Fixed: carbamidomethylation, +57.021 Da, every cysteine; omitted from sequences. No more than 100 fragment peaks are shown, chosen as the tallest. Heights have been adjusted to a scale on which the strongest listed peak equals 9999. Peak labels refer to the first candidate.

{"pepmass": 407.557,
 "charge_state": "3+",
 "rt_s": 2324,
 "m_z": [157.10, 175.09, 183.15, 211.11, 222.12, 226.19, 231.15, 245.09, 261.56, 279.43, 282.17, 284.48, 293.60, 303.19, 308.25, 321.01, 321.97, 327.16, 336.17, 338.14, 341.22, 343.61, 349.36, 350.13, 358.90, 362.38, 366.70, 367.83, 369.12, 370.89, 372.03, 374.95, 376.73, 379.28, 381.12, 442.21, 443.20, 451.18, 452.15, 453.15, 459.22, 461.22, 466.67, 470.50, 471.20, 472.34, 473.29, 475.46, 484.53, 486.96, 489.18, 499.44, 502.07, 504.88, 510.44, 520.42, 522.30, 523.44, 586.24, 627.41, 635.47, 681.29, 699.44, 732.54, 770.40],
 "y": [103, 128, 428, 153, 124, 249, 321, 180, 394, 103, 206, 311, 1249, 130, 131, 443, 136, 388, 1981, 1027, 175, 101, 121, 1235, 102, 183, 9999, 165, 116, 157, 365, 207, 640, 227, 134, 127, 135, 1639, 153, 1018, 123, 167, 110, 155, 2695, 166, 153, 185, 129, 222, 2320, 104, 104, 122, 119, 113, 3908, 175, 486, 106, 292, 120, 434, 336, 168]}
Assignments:
m/z 338.14: y2+ +YR
m/z 451.18: y3+ +I
m/z 226.19: y3++
m/z 522.30: y4+ +A
m/z 261.56: y4++
m/z 635.47: y5+ +I
m/z 732.54: y6+ +P
m/z 366.70: y6++
m/z 489.18: b4+
m/z 586.24: b5+ +P
m/z 293.60: b5++
m/z 699.44: b6+ +I
m/z 350.13: b6++
m/z 372.03: b3-H2O+
m/z 471.20: b4-H2O+
m/z 376.73: b7-H2O++
m/z 452.15: y3+ isotope
m/z 472.34: b4-H2O+ isotope
m/z 523.44: y4+ isotope
Best candidate: (+27.99)-HHSVPIAIYR (leaning)
Observed mass: 1219.649 Da

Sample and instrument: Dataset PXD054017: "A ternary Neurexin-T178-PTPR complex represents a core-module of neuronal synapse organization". The study covers Mus musculus and Rattus norvegicus. Sample details: material: brain membrane fraction; treatment: affinity purification with anti-NRX1-3; method: Orbitrap Elite, CID top10. Proteins were subjected to digestion with trypsin. Dissociation method: CID. MS2 resolution: low (0.5 m/z tolerance).